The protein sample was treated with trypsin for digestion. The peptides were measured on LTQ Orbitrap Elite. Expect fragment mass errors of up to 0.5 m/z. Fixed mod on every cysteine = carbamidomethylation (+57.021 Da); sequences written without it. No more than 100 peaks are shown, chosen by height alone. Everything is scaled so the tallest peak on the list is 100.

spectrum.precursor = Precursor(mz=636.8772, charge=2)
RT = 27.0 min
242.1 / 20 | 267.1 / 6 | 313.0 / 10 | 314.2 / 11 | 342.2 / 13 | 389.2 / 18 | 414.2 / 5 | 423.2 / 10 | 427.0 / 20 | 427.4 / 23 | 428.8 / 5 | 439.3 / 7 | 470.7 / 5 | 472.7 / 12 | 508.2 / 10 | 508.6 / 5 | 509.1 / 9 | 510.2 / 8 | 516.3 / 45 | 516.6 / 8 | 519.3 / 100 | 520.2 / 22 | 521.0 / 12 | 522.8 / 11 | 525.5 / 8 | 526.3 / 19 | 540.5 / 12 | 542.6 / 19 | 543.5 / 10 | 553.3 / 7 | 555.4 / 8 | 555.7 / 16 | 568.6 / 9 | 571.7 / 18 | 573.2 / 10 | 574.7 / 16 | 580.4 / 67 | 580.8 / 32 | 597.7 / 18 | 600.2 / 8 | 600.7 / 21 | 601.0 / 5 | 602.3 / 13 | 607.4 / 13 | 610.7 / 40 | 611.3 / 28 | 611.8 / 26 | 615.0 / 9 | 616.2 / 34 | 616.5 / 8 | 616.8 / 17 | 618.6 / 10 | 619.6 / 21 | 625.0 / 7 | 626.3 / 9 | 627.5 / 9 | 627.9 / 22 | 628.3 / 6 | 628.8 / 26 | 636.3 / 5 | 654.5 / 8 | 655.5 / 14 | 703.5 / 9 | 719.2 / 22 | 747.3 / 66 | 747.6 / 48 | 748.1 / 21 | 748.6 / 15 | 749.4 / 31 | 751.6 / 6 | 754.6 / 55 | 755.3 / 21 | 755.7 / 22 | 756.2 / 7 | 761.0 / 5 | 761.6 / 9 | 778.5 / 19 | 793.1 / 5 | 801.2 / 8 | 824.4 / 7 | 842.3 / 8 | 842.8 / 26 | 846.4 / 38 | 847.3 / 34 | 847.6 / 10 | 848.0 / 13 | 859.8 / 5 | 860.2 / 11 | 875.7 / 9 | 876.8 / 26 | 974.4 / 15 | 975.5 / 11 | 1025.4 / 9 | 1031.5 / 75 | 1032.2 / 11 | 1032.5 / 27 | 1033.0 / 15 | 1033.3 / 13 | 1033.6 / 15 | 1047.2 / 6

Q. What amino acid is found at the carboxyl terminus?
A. Arginine, written R.

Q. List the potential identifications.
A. IKGKVLDICAR
Probability correct: 0.99

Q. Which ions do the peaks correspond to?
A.
519.3	y4
747.3	y6
846.4	y7
1031.5	y9
516.3	y9^2+
580.4	y10^2+
242.1	b2
427.4	b4
526.3	b5
754.6	b7
389.2	y3-17
627.9	parent-18^2+
520.2	y4 13C

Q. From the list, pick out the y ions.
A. y4, y6, y7, y9 and y10.